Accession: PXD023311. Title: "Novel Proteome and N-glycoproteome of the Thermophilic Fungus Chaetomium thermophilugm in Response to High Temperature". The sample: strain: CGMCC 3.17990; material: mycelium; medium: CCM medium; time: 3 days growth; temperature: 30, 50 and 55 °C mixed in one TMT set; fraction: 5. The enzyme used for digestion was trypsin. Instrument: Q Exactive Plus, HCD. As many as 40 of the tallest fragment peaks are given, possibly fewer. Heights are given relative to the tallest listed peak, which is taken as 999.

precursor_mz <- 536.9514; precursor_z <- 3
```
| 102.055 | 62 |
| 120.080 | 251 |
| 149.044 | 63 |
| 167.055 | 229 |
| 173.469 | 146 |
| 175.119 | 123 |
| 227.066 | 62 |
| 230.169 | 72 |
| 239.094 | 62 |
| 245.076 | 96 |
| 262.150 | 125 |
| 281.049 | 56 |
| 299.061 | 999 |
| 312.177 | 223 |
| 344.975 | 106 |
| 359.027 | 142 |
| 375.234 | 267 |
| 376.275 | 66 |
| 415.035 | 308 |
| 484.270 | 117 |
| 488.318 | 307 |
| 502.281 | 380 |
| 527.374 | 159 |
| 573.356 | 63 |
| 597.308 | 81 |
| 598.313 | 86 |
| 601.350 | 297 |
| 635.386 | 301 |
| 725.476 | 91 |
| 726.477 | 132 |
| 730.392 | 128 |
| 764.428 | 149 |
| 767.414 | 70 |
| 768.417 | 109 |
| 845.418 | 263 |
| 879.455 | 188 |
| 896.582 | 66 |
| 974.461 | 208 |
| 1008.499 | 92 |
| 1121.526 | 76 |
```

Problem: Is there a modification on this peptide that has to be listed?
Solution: Yes, the following: a TMT 6/10/11-plex tag on the N-terminus.

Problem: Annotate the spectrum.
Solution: 175.12 (y1), 262.15 (y2), 375.23 (y3), 488.32 (y4), 635.39 (y5), 764.43 (y6), 879.46 (y7), 1008.50 (y8), 502.28 (b3), 601.35 (b4), 730.39 (b5), 845.42 (b6), 974.46 (b7), 1121.53 (b8), 484.27 (b3-18), 573.36 (a4), 227.07 (ED-18 internal), 245.08 (ED internal), 102.06 (immonium E), 120.08 (immonium F), 230.17 (whole tag)

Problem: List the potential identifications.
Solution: [+229.1629]-NGTVEDEFLLSR, probability 0.99
Likely also present: [+229.1629]-LLAPTIGIAVDHR, charge 3, m/z 535.66; its peaks: 312.18 (y2), 527.37 (b3), 597.31 (y5), 725.48 (b5), 767.41 (y7)